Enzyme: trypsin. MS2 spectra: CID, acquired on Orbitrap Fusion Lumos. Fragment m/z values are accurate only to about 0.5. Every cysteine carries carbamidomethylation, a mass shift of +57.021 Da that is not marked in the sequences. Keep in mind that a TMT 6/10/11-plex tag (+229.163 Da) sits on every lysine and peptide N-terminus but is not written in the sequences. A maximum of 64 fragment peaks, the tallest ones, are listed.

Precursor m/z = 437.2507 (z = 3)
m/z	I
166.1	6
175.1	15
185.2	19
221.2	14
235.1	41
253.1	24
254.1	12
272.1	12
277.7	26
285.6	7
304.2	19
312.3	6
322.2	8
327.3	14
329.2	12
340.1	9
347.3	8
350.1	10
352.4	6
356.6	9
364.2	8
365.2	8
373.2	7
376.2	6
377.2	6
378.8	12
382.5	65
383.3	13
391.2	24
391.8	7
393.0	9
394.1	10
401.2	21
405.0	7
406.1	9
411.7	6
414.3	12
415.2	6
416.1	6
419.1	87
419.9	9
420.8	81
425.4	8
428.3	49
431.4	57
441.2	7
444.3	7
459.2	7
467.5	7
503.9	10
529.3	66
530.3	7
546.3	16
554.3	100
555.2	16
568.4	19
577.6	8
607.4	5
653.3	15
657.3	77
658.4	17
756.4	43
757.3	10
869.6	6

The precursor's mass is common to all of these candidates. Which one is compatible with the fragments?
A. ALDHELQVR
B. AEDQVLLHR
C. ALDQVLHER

Answer: C, ALDQVLHER.

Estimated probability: 99%
Assigned peaks: y1 (175.1) | y2 (304.2) | y3 (441.2) | y3^2 (221.2) | y4 (554.3) | y4^2 (277.7) | y5 (653.3) | y5^2 (327.3) | y6^2 (391.2) | b2 (414.3) | b3 (529.3) | b4 (657.3) | b4^2 (329.2) | b5 (756.4) | b5^2 (378.8) | b6 (869.6) | b7^2 (503.9) | b8^2 (568.4) | p-18^3 (431.4) | b3 iso1 (530.3) | y4 iso1 (555.2) | b4 iso1 (658.4) | b5 iso1 (757.3)